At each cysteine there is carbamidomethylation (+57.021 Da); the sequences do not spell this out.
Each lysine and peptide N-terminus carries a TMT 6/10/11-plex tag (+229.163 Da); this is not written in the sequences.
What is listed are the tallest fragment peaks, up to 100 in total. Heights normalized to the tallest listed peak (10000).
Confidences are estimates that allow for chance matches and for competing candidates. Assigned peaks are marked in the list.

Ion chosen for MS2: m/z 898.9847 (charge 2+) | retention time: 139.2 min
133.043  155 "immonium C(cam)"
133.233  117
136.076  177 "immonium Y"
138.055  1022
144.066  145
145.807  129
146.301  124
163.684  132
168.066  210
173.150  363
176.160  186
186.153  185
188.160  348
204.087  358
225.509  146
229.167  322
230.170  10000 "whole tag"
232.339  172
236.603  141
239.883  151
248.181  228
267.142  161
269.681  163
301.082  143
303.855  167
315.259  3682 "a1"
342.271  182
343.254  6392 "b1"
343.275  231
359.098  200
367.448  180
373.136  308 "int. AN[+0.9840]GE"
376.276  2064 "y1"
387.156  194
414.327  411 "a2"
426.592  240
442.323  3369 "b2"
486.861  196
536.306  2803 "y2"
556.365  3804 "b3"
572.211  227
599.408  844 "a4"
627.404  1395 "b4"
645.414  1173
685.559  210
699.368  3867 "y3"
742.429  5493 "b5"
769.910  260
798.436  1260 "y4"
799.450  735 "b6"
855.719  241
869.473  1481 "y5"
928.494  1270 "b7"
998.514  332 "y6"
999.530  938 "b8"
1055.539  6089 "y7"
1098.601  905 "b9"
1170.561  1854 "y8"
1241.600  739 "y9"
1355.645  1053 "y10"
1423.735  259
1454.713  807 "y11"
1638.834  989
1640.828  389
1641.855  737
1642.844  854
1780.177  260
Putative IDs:
  LVNAN[+0.9840]GEAVYCK	near certain, 99%
Modifications: deamidation on N5 | Mass error: +0.2 ppm | Bond coverage: 11 of 11 | Measured neutral mass: 1795.955 Da | Stretches of unproven order: none

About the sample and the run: Sample origin: Homo sapiens. The sample: material: lung tissue; clinical group: never-smoker lung adenocarcinoma without EGFR or ALK alteration; extract: tryptic peptides, high-pH reversed-phase fraction, global proteome; fraction: 18. The digesting enzyme was trypsin. Setup: Q Exactive, HCD.